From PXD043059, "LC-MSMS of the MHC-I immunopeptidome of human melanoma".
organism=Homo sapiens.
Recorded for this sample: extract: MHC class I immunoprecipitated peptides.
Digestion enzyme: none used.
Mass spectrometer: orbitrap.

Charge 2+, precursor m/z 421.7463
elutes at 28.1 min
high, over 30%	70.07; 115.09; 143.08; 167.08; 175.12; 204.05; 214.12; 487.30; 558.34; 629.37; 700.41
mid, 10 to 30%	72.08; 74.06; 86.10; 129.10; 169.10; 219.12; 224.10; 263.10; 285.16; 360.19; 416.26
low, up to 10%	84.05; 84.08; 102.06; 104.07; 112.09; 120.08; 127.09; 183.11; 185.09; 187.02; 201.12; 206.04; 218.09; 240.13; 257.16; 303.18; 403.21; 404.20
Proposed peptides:
- AAAAAALQR	very strong
Mods: none | Molecular formula: C35H63N13O11 | Calculated mass: 841.4770 Da | Mass error: +1.2 ppm | Bonds covered: 7 of 8 | Species: Homo sapiens
Fragment matches: Imm-Q-NH3 = 84.05, Imm-L/I = 86.10, Imm-R-NH3 = 112.09, a2 = 115.09, b2 = 143.08, y1 = 175.12, b3 = 214.12, a4 = 257.16, b4 = 285.16, y2 = 303.18, y3 = 416.26, y4 = 487.30, y5 = 558.34, y6 = 629.37, y7 = 700.41